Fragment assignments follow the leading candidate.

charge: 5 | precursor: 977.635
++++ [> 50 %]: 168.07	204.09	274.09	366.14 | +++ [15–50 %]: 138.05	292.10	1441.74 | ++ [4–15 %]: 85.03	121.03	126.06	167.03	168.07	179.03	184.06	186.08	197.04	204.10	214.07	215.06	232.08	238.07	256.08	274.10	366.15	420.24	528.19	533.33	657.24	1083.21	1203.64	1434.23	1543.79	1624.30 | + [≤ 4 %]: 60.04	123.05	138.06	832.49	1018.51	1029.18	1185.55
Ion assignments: no ion series assigned
Proposed sequence: no peptide assigned
Observed mass: 4883.139 Da

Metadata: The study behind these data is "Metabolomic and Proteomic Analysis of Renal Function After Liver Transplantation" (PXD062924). Source organism: Homo sapiens. Digestion was done with trypsin. The method of fragmentation was CID.